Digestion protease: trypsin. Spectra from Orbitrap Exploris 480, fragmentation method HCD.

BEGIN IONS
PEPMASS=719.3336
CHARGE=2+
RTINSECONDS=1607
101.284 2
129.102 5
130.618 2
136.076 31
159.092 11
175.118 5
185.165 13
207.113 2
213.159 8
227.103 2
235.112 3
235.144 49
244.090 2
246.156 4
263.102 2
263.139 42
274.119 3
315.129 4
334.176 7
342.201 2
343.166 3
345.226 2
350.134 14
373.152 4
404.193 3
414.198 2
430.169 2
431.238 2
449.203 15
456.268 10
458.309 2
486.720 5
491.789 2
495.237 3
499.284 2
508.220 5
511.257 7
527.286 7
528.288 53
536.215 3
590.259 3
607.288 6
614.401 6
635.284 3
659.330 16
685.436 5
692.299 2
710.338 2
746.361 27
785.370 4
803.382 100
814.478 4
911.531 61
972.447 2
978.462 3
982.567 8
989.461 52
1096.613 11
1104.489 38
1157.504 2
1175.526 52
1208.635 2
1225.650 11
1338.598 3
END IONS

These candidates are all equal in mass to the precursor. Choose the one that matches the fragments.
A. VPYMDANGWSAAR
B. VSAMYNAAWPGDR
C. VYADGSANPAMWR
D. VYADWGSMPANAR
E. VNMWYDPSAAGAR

Candidate D. For the b and y ions, the match counts are 3 for A, 2 for B, 9 for C, 17 for D and 3 for E.

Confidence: very high, 99%
Ion assignments: 136.076: Imm-Y, 159.092: Imm-W, 175.118: y1, 235.144: a2, 246.156: y2, 263.139: b2, 334.176: b3, 350.134: YAD internal, 373.152: ADW internal, 430.169: ADWG internal, 431.238: y4, 449.203: b4, 486.720: y9-NH3++, 495.237: y9++, 511.257: y5-NH3, 528.288: y5, 536.215: YADW internal, 607.288: a5, 635.284: b5, 659.330: y6, 692.299: b6, 746.361: y7, 785.370: y8-H2O, 803.382: y8, 989.461: y9, 1104.489: y10, 1175.526: y11, 1338.598: y12
Apparently also in the isolation window: LVENAPEAGVLAVR/2 at m/z 719.40, with 213.159: b2, 342.201: b3, 345.226: y3, 458.309: y4, 527.286: b5, 614.401: y6, 685.436: y7, 814.478: y8, 911.531: y9, 982.567: y10, 1096.613: y11, 1225.650: y12